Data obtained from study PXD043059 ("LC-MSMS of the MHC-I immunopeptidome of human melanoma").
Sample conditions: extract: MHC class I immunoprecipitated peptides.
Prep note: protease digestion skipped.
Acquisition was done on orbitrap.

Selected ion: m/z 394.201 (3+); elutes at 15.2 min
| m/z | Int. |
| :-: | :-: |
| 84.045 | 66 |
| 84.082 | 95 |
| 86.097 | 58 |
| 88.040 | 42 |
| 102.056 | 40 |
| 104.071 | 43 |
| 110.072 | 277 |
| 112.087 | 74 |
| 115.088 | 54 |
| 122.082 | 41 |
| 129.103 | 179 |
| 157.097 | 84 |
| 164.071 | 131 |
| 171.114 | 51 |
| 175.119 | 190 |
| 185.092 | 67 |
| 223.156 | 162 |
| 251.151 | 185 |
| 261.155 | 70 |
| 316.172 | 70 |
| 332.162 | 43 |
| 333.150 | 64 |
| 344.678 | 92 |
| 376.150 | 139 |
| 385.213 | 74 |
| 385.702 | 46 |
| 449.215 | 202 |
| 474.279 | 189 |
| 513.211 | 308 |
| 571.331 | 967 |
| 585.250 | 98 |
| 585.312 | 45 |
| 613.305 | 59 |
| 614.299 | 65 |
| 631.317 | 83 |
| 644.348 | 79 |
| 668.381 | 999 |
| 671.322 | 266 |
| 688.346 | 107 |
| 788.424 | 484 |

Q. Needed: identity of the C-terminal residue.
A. It is arginine (R).

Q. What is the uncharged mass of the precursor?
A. Take the m/z, subtract 1.00728, multiply what remains by 3, and you get 1179.581 Da.

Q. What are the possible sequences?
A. HIM(ox)DPPGKNR (confident)

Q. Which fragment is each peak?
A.
668.381	y6
571.331	y5
513.211	b4
110.072	imm(H)
449.215	b4-CH4SO
175.119	y1
474.279	y4
251.151	b2
223.156	a2
84.082	imm(K-NH3)
112.087	imm(R-NH3)
86.097	imm(L/I)
88.040	imm(D)

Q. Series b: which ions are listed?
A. b2 and b4.

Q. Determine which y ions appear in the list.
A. y1, y4, y5 and y6.

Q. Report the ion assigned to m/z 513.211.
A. m/z 513.211 is b4: the first 4 residues (HIMD), charge 1+.

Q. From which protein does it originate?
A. Phosphatidate cytidylyltransferase, mitochondrial (TAMM41, Q96BW9), residues 261 to 270.